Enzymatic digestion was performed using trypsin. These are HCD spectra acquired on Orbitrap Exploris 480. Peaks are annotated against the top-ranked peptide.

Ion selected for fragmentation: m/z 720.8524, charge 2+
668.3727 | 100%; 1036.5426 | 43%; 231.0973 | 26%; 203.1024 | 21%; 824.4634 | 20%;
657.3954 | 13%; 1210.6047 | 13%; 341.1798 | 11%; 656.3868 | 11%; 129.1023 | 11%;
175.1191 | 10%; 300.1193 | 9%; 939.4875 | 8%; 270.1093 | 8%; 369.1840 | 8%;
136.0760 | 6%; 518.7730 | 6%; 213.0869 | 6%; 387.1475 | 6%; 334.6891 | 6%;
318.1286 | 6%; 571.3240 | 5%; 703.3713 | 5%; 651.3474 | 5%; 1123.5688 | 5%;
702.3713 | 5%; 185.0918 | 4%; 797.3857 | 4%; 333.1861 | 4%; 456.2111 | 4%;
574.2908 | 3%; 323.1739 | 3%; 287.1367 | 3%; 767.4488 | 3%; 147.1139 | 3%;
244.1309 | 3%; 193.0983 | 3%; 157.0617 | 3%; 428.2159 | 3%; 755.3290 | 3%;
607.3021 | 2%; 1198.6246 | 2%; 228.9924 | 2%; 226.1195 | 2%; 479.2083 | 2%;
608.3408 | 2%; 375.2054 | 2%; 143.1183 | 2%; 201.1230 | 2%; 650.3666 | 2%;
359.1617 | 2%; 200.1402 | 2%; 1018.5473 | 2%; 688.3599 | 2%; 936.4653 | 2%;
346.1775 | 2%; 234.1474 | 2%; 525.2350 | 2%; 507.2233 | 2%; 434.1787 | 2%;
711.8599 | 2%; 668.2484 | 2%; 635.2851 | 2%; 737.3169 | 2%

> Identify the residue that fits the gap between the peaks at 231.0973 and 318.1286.
Peak-to-peak difference 87.0313; matches serine (S), residue mass 87.0320.

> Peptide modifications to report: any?
No, there is none to report.

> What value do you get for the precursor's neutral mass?
1439.690 Da = 2 × (m/z − 1.00728).

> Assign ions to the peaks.
mz,ion
175.12,y_1
571.32,y_5
668.37,y_6
767.45,y_7
824.46,y_8
939.49,y_9
1036.54,y_10
518.77,y_10++
1123.57,y_11
1210.60,y_12
231.10,b_2
318.13,b_3
287.14,y_2-NH3
650.37,y_6-H2O
651.35,y_6-NH3
213.09,b_2-H2O
300.12,b_3-H2O
387.15,b_4-H2O
203.10,a_2
185.09,internal-SP
270.11,internal-PDG

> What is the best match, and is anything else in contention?
TESSPDGVPPAVER, very strong

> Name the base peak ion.
m/z 668.3727 is labelled y_6, which refers to the last 6 residues (PPAVER), charge 1+.

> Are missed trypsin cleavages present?
No site was missed.

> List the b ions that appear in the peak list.
b2 and b3.